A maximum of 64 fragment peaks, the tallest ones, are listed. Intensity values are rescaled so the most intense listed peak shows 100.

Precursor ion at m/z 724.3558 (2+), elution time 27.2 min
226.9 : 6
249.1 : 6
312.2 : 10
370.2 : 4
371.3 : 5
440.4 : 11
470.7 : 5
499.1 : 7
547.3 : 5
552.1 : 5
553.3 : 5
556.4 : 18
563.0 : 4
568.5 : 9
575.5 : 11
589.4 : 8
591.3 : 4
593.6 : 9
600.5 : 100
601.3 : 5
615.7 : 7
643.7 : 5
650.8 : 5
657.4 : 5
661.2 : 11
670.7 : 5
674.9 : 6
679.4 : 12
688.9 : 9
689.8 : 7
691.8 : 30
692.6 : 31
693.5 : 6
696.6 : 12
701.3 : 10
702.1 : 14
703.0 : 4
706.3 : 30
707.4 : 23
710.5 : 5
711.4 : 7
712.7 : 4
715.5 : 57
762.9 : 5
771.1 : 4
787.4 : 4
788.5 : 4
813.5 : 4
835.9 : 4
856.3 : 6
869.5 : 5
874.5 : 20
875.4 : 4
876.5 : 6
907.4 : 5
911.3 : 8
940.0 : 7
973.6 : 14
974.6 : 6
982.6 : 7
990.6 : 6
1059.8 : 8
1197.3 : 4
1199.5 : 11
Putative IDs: {"FTPEVSM[Oxidation]SIQHR": 0.99}
Modifications: oxidation on M7
Elemental formula: C62H98N18O20S
Bonds covered: 8 of 11
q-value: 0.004
Taxon: Cutibacterium granulosum
Order not shown by the fragments: P3-E4, M7-S8, H11-R12
Labelled peaks: 249.1 b2, 312.2 y2, 440.4 y3, 553.3 y4, 556.4 b5-H2O, 600.5 y10^2+, 650.8 y11^2+, 661.2 b6, 715.5 prec-H2O^2+, 787.4 y6, 874.5 y7, 875.4 y7 iso1, 973.6 y8, 974.6 y8 iso1, 990.6 b9-H2O, 1199.5 y10

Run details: This sample is of Cutibacterium granulosum DSM 20700 origin. Digestion protease: trypsin. Instrument: Orbitrap Fusion Lumos (fragmentation by CID). Expect fragment mass errors of up to 0.5 m/z.